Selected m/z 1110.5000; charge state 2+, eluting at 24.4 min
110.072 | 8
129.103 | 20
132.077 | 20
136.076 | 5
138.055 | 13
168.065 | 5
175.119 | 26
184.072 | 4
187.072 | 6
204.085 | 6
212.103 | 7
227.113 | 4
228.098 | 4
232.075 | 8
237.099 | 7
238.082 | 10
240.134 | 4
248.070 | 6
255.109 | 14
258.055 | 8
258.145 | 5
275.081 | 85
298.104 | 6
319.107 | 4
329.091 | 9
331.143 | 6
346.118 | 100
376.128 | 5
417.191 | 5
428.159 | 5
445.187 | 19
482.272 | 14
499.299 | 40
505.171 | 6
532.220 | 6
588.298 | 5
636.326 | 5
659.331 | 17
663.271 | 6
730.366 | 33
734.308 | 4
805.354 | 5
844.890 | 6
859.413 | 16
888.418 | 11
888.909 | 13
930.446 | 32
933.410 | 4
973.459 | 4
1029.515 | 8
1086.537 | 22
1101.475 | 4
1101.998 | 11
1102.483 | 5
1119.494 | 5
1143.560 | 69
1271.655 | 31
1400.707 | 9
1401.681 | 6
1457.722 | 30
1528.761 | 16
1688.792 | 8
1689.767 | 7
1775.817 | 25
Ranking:
1) NC(+57.02)AVSC(+57.02)AGEKGGVAEAC(+57.02)PNIR (99%)
Molecular formula: C87H146N30O32S3
Matched intensity: 79%
Bonds covered: 17 of 20
Protein's organism: Homo sapiens
Measured neutral mass: 2218.985 Da
Stretches of unproven order: N1-C2, P18-I20
Ions assigned:
175.12 y1+
499.30 y4+
659.33 y5+
730.37 y6+
859.41 y7+
930.45 y8+
1029.52 y9+
1086.54 y10+
1143.56 y11+
1271.66 y12+
636.33 y12++
1400.71 y13+
1457.72 y14+
1528.76 y15+
1688.79 y16+
844.89 y16++
1775.82 y17+
888.42 y17++
973.46 y19++
275.08 b2+
346.12 b3+
445.19 b4+
532.22 b5+
482.27 y4-NH3+
258.06 b2-NH3+
329.09 b3-NH3+
428.16 b4-NH3+
417.19 a4+
1102.00 precursor-NH3++
187.07 int. GE
212.10 int. PN
232.08 int. C(+57.02)A
240.13 int. EK-H2O
248.07 int. SC(+57.02)
258.15 int. EK
319.11 int. SC(+57.02)A
331.14 int. C(+57.02)AV
376.13 int. SC(+57.02)AG

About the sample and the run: This one is from Homo sapiens. Sample conditions: strain: ZR-75-1; material: cultured breast cancer cells; health: breast carcinoma cell line; method: label-free LC-MS/MS, Q Exactive. Protease: trypsin. For these spectra the fragmentation method was HCD.